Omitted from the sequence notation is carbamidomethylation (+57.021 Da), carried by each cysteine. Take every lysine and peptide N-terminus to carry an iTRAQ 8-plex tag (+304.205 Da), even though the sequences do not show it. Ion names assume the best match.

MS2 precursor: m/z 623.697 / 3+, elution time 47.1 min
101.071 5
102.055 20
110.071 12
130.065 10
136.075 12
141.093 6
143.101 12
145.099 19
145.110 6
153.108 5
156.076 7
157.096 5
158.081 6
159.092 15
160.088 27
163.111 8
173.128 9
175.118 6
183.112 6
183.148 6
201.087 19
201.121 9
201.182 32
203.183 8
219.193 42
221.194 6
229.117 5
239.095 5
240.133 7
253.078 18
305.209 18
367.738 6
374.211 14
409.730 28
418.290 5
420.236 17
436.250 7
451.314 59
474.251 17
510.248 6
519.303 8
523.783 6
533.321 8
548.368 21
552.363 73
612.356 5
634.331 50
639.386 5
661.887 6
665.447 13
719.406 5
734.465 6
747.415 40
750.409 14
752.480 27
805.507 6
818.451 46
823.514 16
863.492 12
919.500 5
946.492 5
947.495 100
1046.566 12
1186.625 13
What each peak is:
- 451.314: y1
- 552.363: y2
- 665.447: y3
- 752.480: y4
- 823.514: y5
- 420.236: b1
- 519.303: b2
- 634.331: b3
- 747.415: b4
- 818.451: b5
- 947.495: b6
- 1046.566: b7
- 734.465: y4-H2O
- 367.738: y4-H2O++
- 805.507: y5-H2O
- 1186.625: b9-H2O
- 919.500: a6
- 173.128: int(SL-CO)
- 183.112: int(SL-H2O)
- 201.087: int(AE)
- 201.121: int(SL)
- 229.117: int(DL)
- 102.055: E immonium
- 305.209: tag ion
ID: DVDLAEVASLTK
Assignment confidence: 99%
Mods: only the fixed ones
Share of listed intensity explained: 56%
Protein: Vesicle-fusing ATPase (C7M84_017297, A0A3R7P9S4)
Location: 346-357
Precursor neutral mass: 1868.069 Da

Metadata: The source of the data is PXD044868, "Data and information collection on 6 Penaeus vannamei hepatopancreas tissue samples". This one is from Penaeus vannamei. Experimental condition: material: hepatopancreas; treatment: white spot syndrome virus infection; time: 12 h post infection. Protein cleavage by trypsin. Instrument used: Q Exactive HF.